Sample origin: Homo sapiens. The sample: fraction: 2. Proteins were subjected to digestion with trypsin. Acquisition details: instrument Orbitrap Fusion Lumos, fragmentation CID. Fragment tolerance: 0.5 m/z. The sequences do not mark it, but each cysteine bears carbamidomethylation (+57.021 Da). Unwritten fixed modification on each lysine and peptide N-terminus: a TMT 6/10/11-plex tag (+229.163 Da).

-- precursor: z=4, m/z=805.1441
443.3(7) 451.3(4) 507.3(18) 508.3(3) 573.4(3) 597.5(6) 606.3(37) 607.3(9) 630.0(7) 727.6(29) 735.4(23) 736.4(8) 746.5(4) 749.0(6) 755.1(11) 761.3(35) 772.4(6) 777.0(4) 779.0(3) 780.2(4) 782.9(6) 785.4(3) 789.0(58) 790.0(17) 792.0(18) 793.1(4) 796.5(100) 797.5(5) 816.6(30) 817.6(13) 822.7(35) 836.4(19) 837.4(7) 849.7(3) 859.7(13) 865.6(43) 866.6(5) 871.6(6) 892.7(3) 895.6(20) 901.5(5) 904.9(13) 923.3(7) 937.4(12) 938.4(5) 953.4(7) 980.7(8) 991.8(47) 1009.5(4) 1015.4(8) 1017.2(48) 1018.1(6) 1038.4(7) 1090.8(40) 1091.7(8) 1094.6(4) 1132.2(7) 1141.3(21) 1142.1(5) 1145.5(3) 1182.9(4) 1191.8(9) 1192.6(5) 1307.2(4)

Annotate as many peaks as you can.
y4 = 507.3, y5 = 606.3, y6 = 735.4, y7 = 836.4, y8 = 937.4, y14²⁺ = 849.7, y16²⁺ = 980.7, y18²⁺ = 1094.6, b5 = 772.4, b6 = 901.5, b8 = 1145.5, b13²⁺ = 895.6, b15²⁺ = 1017.2, b16²⁺ = 1090.8, b17²⁺ = 1141.3, b18²⁺ = 1191.8, y4 M+1 = 508.3, y5 M+1 = 607.3, y6 M+1 = 736.4, y7 M+1 = 837.4, y8 M+1 = 938.4

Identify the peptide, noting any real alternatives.
* NLDSLEEDLDFLRDQFTTTEVNM[+15.9949]AR: 0.99

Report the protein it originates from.
Prefoldin subunit 3 (VBP1, P61758), residues 154 to 178.

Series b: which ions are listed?
b5, b6, b8, b13, b15, b16, b17 and b18.

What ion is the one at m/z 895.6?
The ion b13²⁺ accounts for m/z 895.6: the first 13 residues (NLDSLEEDLDFLR), charge 2+.

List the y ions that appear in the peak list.
y4, y5, y6, y7, y8, y14, y16 and y18.